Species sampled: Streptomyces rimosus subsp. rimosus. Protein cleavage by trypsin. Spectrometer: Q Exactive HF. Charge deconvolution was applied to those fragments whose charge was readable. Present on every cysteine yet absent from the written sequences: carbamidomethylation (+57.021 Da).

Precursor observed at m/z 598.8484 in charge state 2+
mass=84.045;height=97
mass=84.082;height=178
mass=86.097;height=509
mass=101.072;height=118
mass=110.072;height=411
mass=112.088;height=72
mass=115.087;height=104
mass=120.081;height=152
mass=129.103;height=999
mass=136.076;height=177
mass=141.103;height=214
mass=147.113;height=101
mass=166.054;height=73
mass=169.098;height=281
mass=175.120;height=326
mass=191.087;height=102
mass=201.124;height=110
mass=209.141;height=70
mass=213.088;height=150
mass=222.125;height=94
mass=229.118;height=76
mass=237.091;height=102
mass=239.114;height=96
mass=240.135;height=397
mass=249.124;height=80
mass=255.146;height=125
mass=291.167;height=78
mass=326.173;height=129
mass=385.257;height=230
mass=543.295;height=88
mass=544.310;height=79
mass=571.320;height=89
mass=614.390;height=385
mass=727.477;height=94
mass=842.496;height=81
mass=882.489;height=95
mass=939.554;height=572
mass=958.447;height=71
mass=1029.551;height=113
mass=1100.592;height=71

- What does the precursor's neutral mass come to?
  1195.682 Da, i.e. (m/z − 1.00728) × 2.

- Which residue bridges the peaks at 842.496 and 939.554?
  Gap: 97.058 | Match: proline (P) | Residue mass: 97.053

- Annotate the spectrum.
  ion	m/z
y1 +K	147.113
y3 +GS	291.167
y6 +PLI	614.390
y7 +I	727.477
y8 +D	842.496
y9 +P	939.554
y1-H2O	129.103
b2-H2O	240.135
PDI internal	326.173
Imm-E-H2O	84.045
Imm-K-NH3	84.082
Imm-L/I	86.097

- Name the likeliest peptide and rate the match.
  1. EKPDIPLIGSK [0.99]

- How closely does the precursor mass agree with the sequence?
  The calculated m/z is 598.8479, so the error is +0.8 ppm.